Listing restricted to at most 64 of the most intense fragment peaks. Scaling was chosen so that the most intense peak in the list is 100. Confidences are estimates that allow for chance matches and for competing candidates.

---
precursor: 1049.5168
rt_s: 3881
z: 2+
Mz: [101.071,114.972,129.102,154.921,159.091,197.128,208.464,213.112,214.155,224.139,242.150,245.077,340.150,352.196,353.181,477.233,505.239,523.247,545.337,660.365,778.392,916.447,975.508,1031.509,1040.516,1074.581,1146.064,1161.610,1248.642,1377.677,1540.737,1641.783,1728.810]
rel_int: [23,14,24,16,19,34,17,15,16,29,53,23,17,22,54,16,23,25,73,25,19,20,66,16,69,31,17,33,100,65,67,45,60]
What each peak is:
y5 545.337
y6 +D 660.365
y9 +SEV 975.508
y10 +V 1074.581
y11 +S 1161.610
y12 +S 1248.642
y13 +E 1377.677
y14 +Y 1540.737
y15 +T 1641.783
y16 +S 1728.810
b2 +QL 242.150
b2-H2O 224.139
b3-H2O 352.196
b3-NH3 353.181
a1 101.071
a2 214.155
parent-H2O 2+ 1040.516
Top hit: QLQSTYESSVSEVDGLLSR
P(correct): 99%
Chemical formula: C88H144N24O35
Theoretical neutral mass: 2097.0226 Da
Precursor mass error: -1.7 ppm
Matched intensity: 72%
Protein: Major antigen-like (LOC116302485, A0A6P8ILG1)

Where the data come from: The sample was obtained from Actinia fragacea. Digest: trypsin. MS instrument: Q Exactive HF.